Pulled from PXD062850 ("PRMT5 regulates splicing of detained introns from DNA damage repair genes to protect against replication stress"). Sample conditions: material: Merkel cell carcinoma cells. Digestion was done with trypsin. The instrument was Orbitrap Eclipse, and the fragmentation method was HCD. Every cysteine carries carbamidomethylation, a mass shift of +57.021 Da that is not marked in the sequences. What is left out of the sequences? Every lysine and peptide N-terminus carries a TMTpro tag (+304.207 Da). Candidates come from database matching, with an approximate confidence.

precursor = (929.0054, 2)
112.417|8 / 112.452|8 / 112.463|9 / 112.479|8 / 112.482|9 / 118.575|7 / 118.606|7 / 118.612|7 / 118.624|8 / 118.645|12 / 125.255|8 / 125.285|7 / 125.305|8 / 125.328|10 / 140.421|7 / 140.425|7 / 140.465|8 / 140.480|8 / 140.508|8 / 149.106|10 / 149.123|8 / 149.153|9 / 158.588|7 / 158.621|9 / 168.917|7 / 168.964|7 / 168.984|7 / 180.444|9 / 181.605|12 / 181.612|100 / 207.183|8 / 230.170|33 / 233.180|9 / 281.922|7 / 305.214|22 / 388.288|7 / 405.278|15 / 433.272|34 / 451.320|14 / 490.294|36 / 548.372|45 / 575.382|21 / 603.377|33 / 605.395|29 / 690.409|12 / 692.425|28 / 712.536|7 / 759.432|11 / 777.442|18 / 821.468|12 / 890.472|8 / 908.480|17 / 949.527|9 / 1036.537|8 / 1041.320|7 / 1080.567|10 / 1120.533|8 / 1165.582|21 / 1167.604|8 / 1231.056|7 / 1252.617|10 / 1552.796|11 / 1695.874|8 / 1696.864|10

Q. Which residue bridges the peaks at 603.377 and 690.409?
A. The residue matching the gap of 87.032 is serine (S), residue mass 87.032.

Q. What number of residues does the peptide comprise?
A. Number of residues: 12.

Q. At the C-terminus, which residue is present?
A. Lysine, i.e. K.

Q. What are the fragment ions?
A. 548.372 (y2); 490.294 (b2); 433.272 (b1); 603.377 (b3); 605.395 (y3); 692.425 (y4); 305.214 (intact tag); 575.382 (a3); 1165.582 (b8); 777.442 (b5); 908.480 (b6); 405.278 (a1); 451.320 (y1); 690.409 (b4); 821.468 (y5); 759.432 (b5-18); 1252.617 (b9); 1080.567 (y7); 949.527 (y6); 1167.604 (y8); 1036.537 (b7); 890.472 (b6-18)

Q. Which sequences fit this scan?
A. QGISSMQESGPK [near certain]